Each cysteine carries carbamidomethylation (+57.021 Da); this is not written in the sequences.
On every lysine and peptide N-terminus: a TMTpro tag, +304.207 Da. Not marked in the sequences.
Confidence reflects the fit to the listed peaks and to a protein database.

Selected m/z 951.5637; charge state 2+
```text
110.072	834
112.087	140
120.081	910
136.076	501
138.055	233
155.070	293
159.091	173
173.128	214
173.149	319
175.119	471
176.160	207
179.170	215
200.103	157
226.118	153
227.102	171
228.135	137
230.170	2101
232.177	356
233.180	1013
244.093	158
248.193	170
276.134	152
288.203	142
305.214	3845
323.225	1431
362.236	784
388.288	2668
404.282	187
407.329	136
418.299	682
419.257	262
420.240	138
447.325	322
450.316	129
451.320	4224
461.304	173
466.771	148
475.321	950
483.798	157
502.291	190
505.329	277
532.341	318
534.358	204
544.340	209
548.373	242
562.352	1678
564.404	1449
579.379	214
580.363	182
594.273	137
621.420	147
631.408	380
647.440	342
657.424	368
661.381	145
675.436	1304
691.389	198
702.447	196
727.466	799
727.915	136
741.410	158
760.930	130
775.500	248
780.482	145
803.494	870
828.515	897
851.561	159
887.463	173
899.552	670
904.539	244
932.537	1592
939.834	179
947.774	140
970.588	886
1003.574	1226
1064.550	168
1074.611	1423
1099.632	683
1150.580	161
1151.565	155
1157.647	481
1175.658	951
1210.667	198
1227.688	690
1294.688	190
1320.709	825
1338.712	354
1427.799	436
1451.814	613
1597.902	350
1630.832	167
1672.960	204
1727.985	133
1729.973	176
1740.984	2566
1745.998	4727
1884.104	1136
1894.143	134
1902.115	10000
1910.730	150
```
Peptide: GLSIQEAATYLK
Reliability: 0.99
Molecular formula: C74[13C]14H146N16[15N]4O25
Explained intensity: 58%
Cleavages seen: 11 of 11
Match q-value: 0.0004
Protein match: Inner nuclear membrane protein Man1 (LEMD3, A0A9F2R5C8)
Protein's organism: Python bivittatus
What each peak is:
Imm-Y	136.08
cleaved tag	305.21
b1	362.24
a2	447.33
y1	451.32
b2	475.32
a3	534.36
b3-H2O	544.34
b3	562.35
y2	564.40
a4	647.44
b4-H2O	657.42
b4	675.44
y3	727.47
a5	775.50
b5	803.49
y4	828.52
y5	899.55
a6	904.54
b6	932.54
y6	970.59
b7	1003.57
b8	1074.61
y7	1099.63
b9-H2O	1157.65
b9	1175.66
y8-NH3	1210.67
y8	1227.69
b10-H2O	1320.71
b10	1338.71
y10	1427.80
b11	1451.81
precursor	1902.12

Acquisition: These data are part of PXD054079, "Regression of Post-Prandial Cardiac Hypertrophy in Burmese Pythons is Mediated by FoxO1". The material is from Python bivittatus. Sample details: material: heart ventricle tissue; mixed: pooled feeding timepoints (TMT multiplex). Digestion enzyme: trypsin. Spectrometer: Q Exactive HF-X. Where isotope peaks gave a fragment's charge, it was converted to its singly charged m/z.